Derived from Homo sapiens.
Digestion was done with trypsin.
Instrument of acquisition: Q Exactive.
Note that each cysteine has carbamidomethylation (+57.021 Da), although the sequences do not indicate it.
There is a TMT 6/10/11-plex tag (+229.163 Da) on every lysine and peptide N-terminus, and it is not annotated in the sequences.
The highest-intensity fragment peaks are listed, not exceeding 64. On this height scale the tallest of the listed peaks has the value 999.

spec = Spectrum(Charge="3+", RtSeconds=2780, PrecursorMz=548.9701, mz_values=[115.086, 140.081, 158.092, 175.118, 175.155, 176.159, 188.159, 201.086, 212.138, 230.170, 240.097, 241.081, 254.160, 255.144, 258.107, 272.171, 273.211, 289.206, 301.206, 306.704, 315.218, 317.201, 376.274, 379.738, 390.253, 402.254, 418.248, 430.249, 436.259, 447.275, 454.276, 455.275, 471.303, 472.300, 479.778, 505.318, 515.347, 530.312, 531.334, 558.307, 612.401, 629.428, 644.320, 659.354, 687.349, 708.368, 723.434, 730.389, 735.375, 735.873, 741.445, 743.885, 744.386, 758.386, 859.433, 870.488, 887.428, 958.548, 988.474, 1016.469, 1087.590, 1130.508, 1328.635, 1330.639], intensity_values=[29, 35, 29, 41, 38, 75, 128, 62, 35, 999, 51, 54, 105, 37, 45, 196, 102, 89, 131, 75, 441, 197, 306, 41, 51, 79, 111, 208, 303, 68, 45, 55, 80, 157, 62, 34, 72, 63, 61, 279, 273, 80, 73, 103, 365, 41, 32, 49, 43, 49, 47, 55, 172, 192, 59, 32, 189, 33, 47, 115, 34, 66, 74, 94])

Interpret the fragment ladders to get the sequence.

A precursor at m/z 548.9701 with charge 3+ means a neutral mass of 1643.888 Da.

y series read C-terminus first; origin at water plus a proton (19.018):
y1 376.274: +357.256 = K(+229.16)
y3 629.428: +253.154 = possibly P + R (order not shown)
y(n) 958.548: +329.120 = unidentified residues
y(n) 1087.590: +129.042 = E
Intact peptide (MH+) less the final y ion: 557.31 = unidentified residues

b series, reading in from the N-terminus, initial value a proton (1.007):
b1 301.206: +300.199 = A with the terminal +229.16
b2 430.249: +129.043 = E
b3 558.307: +128.058 = Q
b4 687.349: +129.042 = E
b5 758.386: +71.037 = A
b6 887.428: +129.042 = E
b7 1016.469: +129.041 = E
MH+ - H2O - last b ion: 610.42 = unidentified residues

From these steps alone: AEQEAEE[gap 253.154]K.

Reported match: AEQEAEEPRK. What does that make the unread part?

- PR: calculated 253.154, observed 253.154
Whole peptide: calculated 1643.888 Da, measured 1643.888.

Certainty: very strong
Ions assigned: 230.170 [intact tag], 315.218 [y3++], 687.349 [b4], 376.274 [y1], 558.307 [b3], 612.401 [y3-NH3], 430.249 [b2], 758.386 [b5], 887.428 [b6], 301.206 [b1], 1016.469 [b7], 254.160 [int PR], 659.354 [a4], 273.211 [a1], 629.428 [y3], 402.254 [a2], 306.704 [y3-NH3++], 515.347 [y2-NH3], 530.312 [a3], 201.086 [int EA], 479.778 [y6++], 859.433 [a6], 240.097 [int EQ-H2O], 730.389 [a5], 741.445 [y4-NH3], 988.474 [a7], 258.107 [int EQ], 379.738 [y4++], 1087.590 [y7], 958.548 [y6], 870.488 [y5-NH3]